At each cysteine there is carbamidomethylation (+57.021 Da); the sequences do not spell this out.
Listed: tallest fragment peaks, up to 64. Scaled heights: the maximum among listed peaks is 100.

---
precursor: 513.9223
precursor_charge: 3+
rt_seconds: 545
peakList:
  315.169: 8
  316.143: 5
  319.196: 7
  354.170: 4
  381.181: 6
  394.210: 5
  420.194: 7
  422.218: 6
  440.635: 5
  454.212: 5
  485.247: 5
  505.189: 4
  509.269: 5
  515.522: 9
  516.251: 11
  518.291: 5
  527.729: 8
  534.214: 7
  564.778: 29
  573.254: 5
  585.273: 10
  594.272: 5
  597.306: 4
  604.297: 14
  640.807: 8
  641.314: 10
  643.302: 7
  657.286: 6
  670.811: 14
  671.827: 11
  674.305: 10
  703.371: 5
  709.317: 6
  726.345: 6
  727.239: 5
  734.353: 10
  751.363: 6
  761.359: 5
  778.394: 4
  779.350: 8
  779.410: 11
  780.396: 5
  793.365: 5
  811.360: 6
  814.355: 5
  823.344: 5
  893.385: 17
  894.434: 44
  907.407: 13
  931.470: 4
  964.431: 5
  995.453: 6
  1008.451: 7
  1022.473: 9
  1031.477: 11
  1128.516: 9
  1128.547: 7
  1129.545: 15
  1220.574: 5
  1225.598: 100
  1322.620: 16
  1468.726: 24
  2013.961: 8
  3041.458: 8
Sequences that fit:
#1 AKDPPHDFNAQTAK, 99%
Mods: none
Elemental formula: C67H102N20O22
Explained intensity: 53%
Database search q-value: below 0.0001
Residues whose order the peaks leave open: F8-N9, A10-Q11, A13-K14
Explained peaks: 315.17 (b3+), 319.20 (y3+), 381.18 (b7++), 394.21 (b4-H2O+), 509.27 (b5+), 516.25 (y9++), 518.29 (y5+), 564.78 (y10++), 594.27 (internal PPHDF), 604.30 (y11-H2O++), 670.81 (y12++), 726.35 (y13-NH3++), 761.36 (b7+), 779.41 (y7+), 894.43 (y8+), 1022.47 (b9+), 1031.48 (y9+), 1128.55 (y10+), 1225.60 (y11+), 1322.62 (b12+), 1468.73 (y13+)

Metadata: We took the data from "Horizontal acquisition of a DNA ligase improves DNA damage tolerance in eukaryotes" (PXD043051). This one is from Adineta vaga. Sample conditions: material: whole animal soluble protein extract. Peptides were produced with trypsin as the protease. Run on timsTOF Pro.